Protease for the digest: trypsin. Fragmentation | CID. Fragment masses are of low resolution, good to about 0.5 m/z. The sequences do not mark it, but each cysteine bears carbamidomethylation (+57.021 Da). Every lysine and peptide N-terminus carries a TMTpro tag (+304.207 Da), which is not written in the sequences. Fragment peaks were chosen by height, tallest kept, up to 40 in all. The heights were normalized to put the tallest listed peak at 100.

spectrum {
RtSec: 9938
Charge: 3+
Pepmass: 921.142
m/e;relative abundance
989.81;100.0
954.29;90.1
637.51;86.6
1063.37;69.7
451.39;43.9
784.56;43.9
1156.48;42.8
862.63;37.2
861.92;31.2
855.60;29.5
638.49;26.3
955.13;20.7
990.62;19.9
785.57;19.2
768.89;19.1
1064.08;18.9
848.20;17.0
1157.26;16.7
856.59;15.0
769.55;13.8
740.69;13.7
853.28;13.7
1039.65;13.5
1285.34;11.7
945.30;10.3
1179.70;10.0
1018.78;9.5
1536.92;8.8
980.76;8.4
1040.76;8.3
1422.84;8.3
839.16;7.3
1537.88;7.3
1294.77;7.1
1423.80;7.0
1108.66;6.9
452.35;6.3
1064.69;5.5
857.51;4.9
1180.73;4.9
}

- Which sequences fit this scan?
  TLTDEDEADQGGWLAAFWK
Match confidence: 99%

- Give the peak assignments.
  451.39 = y1, 452.35 = y1+i, 637.51 = y2, 638.49 = y2+i, 740.69 = b11²⁺, 768.89 = b12²⁺, 784.56 = y3, 785.57 = y3+i, 855.60 = y4, 856.59 = y4+i, 861.92 = b13²⁺, 945.30 = b15-H2O²⁺, 954.29 = b15²⁺, 980.76 = b16-H2O²⁺, 989.81 = b16²⁺, 1039.65 = y6, 1040.76 = y6+i, 1063.37 = b17²⁺, 1108.66 = b7, 1156.48 = b18²⁺, 1179.70 = b8, 1180.73 = b8+i, 1294.77 = b9, 1422.84 = b10, 1423.80 = b10+i, 1536.92 = b12, 1537.88 = b12+i

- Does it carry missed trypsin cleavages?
  The peptide contains none.

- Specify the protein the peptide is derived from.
  RNA cytidine acetyltransferase (NAT10, Q9H0A0), residues 751 to 769.

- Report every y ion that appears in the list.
  y1, y2, y3, y4 and y6.